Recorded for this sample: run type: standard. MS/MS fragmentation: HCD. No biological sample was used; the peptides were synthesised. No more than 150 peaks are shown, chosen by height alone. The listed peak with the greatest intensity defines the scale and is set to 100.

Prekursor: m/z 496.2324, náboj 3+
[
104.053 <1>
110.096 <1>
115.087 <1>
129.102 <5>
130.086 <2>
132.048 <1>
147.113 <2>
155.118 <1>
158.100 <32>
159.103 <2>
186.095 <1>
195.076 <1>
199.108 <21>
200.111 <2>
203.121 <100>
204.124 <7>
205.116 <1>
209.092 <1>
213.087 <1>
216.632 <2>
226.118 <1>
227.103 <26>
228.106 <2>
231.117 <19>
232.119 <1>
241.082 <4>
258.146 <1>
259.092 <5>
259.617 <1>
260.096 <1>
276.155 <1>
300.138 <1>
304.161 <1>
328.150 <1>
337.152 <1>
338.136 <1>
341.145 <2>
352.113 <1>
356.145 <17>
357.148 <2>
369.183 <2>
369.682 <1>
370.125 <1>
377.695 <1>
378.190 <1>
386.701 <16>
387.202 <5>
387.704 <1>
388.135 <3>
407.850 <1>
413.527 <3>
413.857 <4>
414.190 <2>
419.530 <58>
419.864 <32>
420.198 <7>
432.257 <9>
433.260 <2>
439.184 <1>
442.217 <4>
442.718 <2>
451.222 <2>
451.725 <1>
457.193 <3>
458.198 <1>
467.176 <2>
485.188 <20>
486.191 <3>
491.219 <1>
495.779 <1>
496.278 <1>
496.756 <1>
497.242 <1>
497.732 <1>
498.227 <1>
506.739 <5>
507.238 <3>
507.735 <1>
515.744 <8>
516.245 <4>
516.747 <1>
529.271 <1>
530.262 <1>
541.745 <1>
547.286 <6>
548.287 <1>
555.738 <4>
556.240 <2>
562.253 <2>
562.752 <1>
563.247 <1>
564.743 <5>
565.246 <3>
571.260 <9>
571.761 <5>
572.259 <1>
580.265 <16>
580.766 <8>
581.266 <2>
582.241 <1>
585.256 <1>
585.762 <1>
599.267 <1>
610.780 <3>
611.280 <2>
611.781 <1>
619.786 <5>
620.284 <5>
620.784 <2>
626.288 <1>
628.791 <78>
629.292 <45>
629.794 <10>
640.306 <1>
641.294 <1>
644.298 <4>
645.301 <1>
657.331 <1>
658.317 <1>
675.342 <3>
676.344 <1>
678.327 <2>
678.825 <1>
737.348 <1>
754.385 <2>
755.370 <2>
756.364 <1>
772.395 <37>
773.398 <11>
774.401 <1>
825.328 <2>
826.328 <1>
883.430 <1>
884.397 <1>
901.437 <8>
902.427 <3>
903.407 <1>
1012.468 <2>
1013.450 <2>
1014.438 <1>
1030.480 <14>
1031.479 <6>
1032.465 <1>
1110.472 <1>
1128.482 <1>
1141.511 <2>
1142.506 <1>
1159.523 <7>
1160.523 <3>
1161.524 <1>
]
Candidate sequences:
- MVPEEEPQDREK - near certain
Modified residues: none
Monoisotopic mass: 1485.6770 Da
Error: -1.1 ppm
Cleavages seen: 11 of 11
Observed mass: 1485.675 Da
Order not fixed by the main ion series: none
Annotated peaks:
mz,ion
104.053,immonium M
129.102,y1-H2O
130.086,y1-NH3
147.113,y1
199.108,PE-CO internal
200.111,PE-CO internal iso1
203.121,a2
204.124,a2 iso1
209.092,PE-H2O internal
216.632,y3²⁺
226.118,PQ internal
227.103,PE internal
228.106,PE internal iso1
231.117,b2
232.119,b2 iso1
241.082,EE-H2O internal
258.146,y2-H2O
259.092,EE internal
260.096,EE internal iso1
276.155,y2
338.136,PEE-H2O internal
341.145,PQD internal
356.145,PEE internal
357.148,PEE internal iso1
370.125,EEE-H2O internal
377.695,y6-H2O²⁺
378.190,y6-NH3²⁺
386.701,y6²⁺
387.202,y6²⁺ iso1
387.704,y6²⁺ iso2
388.135,EEE internal
419.530,y10³⁺
419.864,y10³⁺ iso1
420.198,y10³⁺ iso2
432.257,y3
433.260,y3 iso1
442.217,y7-H2O²⁺
442.718,y7-H2O²⁺ iso1
451.222,y7²⁺
451.725,y7²⁺ iso1
485.188,PEEE internal
486.191,PEEE internal iso1
506.739,y8-H2O²⁺
507.238,y8-H2O²⁺ iso1
507.735,y8-H2O²⁺ iso2
515.744,y8²⁺
516.245,y8²⁺ iso1
516.747,y8²⁺ iso2
529.271,y4-H2O
530.262,y4-NH3
547.286,y4
548.287,y4 iso1
571.260,y9-H2O²⁺
571.761,y9-H2O²⁺ iso1
572.259,y9-H2O²⁺ iso2
580.265,y9²⁺
580.766,y9²⁺ iso1
581.266,y9²⁺ iso2
582.241,PEEEP internal
619.786,y10-H2O²⁺
620.284,y10-H2O²⁺ iso1
620.784,y10-H2O²⁺ iso2
626.288,PQDRE internal
628.791,y10²⁺
629.292,y10²⁺ iso1
629.794,y10²⁺ iso2
657.331,y5-H2O
658.317,y5-NH3
675.342,y5
676.344,y5 iso1
678.327,y11²⁺
678.825,y11²⁺ iso1
754.385,y6-H2O
755.370,y6-NH3
772.395,y6
773.398,y6 iso1
774.401,y6 iso2
883.430,y7-H2O
901.437,y7
1012.468,y8-H2O
1013.450,y8-NH3
1030.480,y8
1031.479,y8 iso1
1141.511,y9-H2O
1142.506,y9-H2O iso1
1159.523,y9
1160.523,y9 iso1
1161.524,y9 iso2